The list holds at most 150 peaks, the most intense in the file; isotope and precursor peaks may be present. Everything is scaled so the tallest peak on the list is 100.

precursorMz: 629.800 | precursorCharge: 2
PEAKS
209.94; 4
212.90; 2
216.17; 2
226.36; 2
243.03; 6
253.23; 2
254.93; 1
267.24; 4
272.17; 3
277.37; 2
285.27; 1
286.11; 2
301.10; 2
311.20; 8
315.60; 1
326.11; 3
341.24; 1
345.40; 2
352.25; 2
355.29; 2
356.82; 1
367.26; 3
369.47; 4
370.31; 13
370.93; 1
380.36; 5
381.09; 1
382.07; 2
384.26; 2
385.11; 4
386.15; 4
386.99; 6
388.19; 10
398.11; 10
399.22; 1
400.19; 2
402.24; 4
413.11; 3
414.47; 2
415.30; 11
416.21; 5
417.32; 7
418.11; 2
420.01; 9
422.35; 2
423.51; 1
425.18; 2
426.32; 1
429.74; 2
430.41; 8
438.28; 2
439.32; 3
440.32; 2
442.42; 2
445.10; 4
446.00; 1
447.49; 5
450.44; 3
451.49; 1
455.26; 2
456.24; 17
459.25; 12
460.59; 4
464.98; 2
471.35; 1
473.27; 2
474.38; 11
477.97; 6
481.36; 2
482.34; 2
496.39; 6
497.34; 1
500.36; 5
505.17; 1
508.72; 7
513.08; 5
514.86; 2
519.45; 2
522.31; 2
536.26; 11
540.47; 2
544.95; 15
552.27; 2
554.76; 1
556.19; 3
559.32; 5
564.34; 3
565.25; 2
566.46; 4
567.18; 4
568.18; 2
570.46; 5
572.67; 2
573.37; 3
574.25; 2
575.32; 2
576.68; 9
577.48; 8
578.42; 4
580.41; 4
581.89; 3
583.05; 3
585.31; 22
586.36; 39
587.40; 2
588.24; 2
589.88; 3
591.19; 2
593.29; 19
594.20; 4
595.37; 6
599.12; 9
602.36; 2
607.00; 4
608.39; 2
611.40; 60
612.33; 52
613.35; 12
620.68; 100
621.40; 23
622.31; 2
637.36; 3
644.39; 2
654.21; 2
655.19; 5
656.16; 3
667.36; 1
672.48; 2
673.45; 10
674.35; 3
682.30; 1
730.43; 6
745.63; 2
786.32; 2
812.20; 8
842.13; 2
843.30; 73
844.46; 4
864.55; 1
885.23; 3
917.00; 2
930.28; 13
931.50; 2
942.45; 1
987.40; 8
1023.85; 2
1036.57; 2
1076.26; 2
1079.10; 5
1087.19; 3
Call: GLTGSP(ox)GSPGPDGK(ox) (fairly high, 95%)
Calculated mass: 1257.5837 Da; Bond coverage: 5 of 13
Identified fragments: 272.17 = b3, 311.20 = b4-H2O, 388.19 = a5, 398.11 = b5-H2O, 399.22 = b5-H2O iso1, 415.30 = y4-NH3, 544.95 = y12++, 586.36 = y6 or b7, 620.68 = precursor-H2O++, 673.45 = y7 or b8, 730.43 = y8, 843.30 = y9, 844.46 = y9 iso1, 930.28 = y10

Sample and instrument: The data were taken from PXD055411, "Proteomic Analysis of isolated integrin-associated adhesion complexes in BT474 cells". The biological source of the sample is Homo sapiens. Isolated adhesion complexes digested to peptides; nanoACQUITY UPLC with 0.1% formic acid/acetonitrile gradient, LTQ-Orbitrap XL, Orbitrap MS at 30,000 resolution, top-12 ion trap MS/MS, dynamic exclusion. The sample: strain: BT474; material: isolated integrin-associated adhesion complexes. MS2 resolution: low (0.5 m/z tolerance).